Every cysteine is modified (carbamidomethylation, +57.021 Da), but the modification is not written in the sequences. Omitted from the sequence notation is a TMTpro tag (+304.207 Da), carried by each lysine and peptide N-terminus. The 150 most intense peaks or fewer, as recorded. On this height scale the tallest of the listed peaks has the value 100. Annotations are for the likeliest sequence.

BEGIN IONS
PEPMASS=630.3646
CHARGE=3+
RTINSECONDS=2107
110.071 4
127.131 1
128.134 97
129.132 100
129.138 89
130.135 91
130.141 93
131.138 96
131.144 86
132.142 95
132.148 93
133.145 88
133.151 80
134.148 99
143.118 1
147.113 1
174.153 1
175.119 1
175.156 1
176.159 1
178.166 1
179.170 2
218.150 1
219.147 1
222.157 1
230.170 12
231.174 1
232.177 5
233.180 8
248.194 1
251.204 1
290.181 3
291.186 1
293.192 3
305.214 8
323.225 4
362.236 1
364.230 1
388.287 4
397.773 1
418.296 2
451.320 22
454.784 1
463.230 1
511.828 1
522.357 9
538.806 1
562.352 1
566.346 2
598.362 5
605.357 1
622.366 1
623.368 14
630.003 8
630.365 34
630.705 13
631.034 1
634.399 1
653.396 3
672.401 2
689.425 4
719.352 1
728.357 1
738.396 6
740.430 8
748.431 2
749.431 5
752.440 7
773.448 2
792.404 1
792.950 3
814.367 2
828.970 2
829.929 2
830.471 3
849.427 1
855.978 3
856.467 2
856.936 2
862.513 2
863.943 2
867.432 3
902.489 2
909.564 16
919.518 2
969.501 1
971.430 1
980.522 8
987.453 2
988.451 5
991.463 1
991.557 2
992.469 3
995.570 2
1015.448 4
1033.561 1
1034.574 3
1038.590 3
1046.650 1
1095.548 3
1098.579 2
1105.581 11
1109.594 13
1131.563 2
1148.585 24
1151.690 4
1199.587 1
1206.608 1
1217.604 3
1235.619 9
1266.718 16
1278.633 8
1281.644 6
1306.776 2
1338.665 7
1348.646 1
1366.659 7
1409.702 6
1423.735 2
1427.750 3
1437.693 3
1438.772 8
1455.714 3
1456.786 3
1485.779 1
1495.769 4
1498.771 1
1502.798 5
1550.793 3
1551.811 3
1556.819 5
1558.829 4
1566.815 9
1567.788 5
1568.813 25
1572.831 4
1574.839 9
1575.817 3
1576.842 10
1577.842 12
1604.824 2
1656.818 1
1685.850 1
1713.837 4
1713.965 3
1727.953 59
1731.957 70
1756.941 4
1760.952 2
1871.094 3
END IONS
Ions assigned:
tag reporter: 127.131
tag reporter: 128.134
tag reporter: 129.132
tag reporter: 129.138
tag reporter: 130.135
tag reporter: 130.141
tag reporter: 131.138
tag reporter: 131.144
tag reporter: 132.142
tag reporter: 132.148
tag reporter: 133.145
tag reporter: 133.151
tag reporter: 134.148
whole tag: 305.214
b1: 362.236
b2^2+: 397.773
y1: 451.320
b4^2+: 511.828
y2: 566.346
y3-H2O: 605.357
y3: 623.368
precursor^3+: 630.365
precursor^3+ isotope: 630.705
precursor^3+ 2nd isotope: 631.034
y4: 738.396
y5-H2O: 849.427
y5: 867.432
b3: 909.564
y6: 980.522
y7: 1095.548
b5: 1151.690
b6: 1266.718
b8: 1438.772
Hits:
1. GKDIEDGDK: 99%
PTMs: only the fixed ones
Error: -0.2 ppm
Matched intensity: 70%
Bonds covered: 8 of 8
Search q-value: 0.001
From protein: Cullin-4B (Cul4b, A6JMK5)
Protein positions: 857-865
Organism: Rattus norvegicus
Residues the ladder does not order: none
Probable second peptide in the scan: LRDTENDSMAK [z=3] - y2 522.357, y3 653.396, b3 689.425, y4 740.430, b5 919.518, y6 969.501, b6 1033.561, b7 1148.585, y8 1199.587, b8 1235.619, b9 1366.659, b10 1437.693

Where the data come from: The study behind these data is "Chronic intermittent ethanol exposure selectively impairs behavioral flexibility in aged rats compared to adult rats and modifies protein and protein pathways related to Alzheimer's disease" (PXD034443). The material is from Rattus norvegicus. Sample details: material: hippocampus; time: aged (70 weeks old at start); tmt mix: ethanol gavage and water gavage rats; fraction: 22. Protease used: trypsin. The peptides were measured on Q Exactive HF.